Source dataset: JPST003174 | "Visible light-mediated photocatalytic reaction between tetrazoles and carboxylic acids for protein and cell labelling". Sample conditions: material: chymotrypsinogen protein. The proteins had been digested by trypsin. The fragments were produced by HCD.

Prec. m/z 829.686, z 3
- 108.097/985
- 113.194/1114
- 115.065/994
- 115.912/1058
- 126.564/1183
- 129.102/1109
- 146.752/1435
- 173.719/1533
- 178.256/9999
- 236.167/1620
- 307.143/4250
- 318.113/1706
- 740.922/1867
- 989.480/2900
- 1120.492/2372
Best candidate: DAMIC[Carbamidomethyl]AGASGVSSC[Carbamidomethyl]MGDSGGPLVC[Carbamidomethyl]K, probability 0.60
Neutral mass: 2486.036 Da
Peaks accounted for:
- 108.097/985 "unknown"
- 113.194/1114 "unknown"
- 115.065/994 "unknown"
- 115.912/1058 "unknown"
- 126.564/1183 "unknown"
- 129.102/1109 "y1-H2O"
- 146.752/1435 "unknown"
- 173.719/1533 "unknown"
- 178.256/9999 "unknown"
- 236.167/1620 "unknown"
- 307.143/4250 "y2"
- 318.113/1706 "b3"
- 740.922/1867 "unknown"
- 989.480/2900 "y10"
- 1120.492/2372 "b12"